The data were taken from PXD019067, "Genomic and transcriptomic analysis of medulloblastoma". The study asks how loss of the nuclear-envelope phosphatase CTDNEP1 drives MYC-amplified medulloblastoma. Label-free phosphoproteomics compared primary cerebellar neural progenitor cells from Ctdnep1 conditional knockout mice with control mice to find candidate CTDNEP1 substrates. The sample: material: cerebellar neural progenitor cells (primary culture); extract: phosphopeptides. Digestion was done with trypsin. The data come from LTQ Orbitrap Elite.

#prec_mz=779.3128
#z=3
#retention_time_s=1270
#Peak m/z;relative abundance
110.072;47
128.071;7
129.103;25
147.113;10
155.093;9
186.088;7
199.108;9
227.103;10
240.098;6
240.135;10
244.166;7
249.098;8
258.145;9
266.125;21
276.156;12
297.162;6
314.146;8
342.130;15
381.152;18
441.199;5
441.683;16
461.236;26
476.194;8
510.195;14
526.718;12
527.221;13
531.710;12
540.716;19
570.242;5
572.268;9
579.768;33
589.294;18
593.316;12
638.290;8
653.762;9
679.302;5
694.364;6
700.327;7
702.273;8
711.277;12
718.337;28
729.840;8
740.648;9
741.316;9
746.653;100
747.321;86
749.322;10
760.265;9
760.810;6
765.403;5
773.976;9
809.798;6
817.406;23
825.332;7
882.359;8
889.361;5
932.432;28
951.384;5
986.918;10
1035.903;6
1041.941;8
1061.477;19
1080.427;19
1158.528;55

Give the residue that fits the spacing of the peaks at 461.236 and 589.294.
The interval measures 128.058 and matches glutamine (Q), residue mass 128.059.

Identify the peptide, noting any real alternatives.
HQDEKEDS[+79.9663]EPEDVEQGQEK (confidence 99%)

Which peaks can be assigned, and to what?
110.072 -> imm H, 129.103 -> y1-H2O, 147.113 -> y1, 186.088 -> int. QG, 199.108 -> int. EP-CO, 227.103 -> int. EP, 249.098 -> b2-NH3, 258.145 -> y2-H2O, 266.125 -> b2, 276.156 -> y2, 314.146 -> int. QGQ, 342.130 -> int. PED, 381.152 -> b3, 441.199 -> int. PEDV, 441.683 -> b7 2+, 461.236 -> y4, 476.194 -> b8-H3PO4 2+, 510.195 -> b4, 540.716 -> b9-H3PO4 2+, 570.242 -> int. PEDVE, 572.268 -> y5-NH3, 579.768 -> y10 2+, 589.294 -> y5, 638.290 -> b5, 653.762 -> b11-H3PO4 2+, 700.327 -> y6-H2O, 711.277 -> b12-H3PO4 2+, 718.337 -> y6, 746.653 -> parent-H3PO4 3+, 749.322 -> b6-H2O, 760.265 -> b12 2+, 760.810 -> b13-H3PO4 2+, 809.798 -> b13 2+, 817.406 -> y7, 825.332 -> b14-H3PO4 2+, 882.359 -> b7, 889.361 -> b15-H3PO4 2+, 932.432 -> y8, 951.384 -> b8-H3PO4, 986.918 -> y17-H3PO4 2+, 1035.903 -> y17 2+, 1061.477 -> y9, 1080.427 -> b9-H3PO4, 1158.528 -> y10

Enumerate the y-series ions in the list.
y1, y2, y4, y5, y6, y7, y8, y9, y10 and y17.

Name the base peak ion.
The annotation at m/z 746.653 is parent-H3PO4 3+, which stands for the whole peptide after loss of phosphoric acid.

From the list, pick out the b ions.
b2, b3, b4, b5, b7, b12 and b13.

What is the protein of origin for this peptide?
Midasin (Mdn1, A2ANY6), residues 4820 to 4838.